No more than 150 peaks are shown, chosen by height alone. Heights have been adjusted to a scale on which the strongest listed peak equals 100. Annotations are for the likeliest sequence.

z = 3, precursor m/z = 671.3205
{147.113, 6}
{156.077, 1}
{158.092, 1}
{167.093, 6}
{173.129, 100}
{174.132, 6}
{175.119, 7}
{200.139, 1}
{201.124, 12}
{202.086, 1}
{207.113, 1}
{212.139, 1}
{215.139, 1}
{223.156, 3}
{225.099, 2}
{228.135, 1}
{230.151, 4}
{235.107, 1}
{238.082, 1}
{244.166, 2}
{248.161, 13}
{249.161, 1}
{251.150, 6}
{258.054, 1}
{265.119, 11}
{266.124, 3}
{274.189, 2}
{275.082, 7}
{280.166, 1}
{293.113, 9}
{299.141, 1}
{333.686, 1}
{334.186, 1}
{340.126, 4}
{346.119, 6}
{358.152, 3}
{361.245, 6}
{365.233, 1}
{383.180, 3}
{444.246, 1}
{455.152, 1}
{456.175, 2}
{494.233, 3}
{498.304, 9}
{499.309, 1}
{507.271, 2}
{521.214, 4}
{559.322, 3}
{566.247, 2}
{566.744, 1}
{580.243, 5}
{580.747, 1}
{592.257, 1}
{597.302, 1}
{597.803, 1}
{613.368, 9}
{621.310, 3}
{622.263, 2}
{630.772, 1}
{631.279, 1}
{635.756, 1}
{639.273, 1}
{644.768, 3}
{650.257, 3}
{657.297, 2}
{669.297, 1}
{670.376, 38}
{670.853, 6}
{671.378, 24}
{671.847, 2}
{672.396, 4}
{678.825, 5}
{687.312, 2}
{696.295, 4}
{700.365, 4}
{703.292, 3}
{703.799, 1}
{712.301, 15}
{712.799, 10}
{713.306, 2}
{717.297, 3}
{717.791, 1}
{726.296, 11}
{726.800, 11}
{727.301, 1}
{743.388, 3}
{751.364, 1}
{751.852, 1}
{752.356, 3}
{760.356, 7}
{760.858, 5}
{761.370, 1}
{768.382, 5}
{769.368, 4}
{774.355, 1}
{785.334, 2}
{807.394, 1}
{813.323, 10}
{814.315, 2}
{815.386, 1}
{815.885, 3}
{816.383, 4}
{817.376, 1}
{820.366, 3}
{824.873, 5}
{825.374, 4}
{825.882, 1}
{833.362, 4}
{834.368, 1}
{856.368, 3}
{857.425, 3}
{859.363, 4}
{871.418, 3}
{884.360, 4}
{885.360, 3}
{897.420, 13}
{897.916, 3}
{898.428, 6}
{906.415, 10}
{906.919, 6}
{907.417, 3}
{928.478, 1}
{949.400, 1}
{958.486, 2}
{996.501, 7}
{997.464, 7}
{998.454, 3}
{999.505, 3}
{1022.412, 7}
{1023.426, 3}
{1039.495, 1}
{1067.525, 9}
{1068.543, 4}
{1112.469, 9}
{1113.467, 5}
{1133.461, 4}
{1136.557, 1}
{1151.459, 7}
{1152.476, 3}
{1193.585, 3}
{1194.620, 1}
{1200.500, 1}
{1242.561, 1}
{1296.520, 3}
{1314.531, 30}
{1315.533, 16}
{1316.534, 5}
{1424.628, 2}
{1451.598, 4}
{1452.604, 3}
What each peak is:
mz,ion
147.113,y1
173.129,a2
174.132,a2 isotope
201.124,b2
230.151,y2-H2O
248.161,y2
340.126,int SDH
361.245,y3
455.152,int DSDH
456.175,int YEY
494.233,int H(+57.02)ALD
498.304,y4
499.309,y4 isotope
521.214,int YYH(+57.02)
597.302,y10 2+
597.803,y10 2+ isotope
650.257,int EYYH(+57.02)
678.825,y11 2+
700.365,y6
751.364,y12-H2O 2+
751.852,y12-NH3 2+
760.356,y12 2+
760.858,y12 2+ isotope
815.386,y7
815.885,y13-H2O 2+
816.383,y13-NH3 2+
824.873,y13 2+
825.374,y13 2+ isotope
825.882,y13 2+ 2nd isotope
897.420,y14-H2O 2+
897.916,y14-H2O 2+ isotope
906.415,y14 2+
906.919,y14 2+ isotope
907.417,y14 2+ 2nd isotope
928.478,y8
999.505,y9
1193.585,y10
Possible sequences: {"SIYEYYH(+57.02)ALDSDHLTK": "90%"}
Monoisotopic mass: 2010.9323 Da
Precursor mass error: +3.6 ppm
Share of listed intensity explained: 35%
Protein: Hypoxia-inducible factor 1-alpha (HIF1A, Q16665)
Position in protein: 274-289
Residues whose order the peaks leave open: S1-I2, S11-D12

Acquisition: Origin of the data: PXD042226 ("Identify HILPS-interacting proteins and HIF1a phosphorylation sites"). Sampled organism(s): Homo sapiens. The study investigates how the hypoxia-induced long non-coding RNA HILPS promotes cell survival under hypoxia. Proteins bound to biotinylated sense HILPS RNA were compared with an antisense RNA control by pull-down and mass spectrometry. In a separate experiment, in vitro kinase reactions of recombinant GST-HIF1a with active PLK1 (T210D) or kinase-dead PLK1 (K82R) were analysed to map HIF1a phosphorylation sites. Sample details: material: in vitro kinase reaction (recombinant GST-HIF1a); treatment: kinase: PLK1 K82R (kinase-dead control). Enzyme used for proteolysis: trypsin. Spectra were recorded on Q Exactive using HCD fragmentation.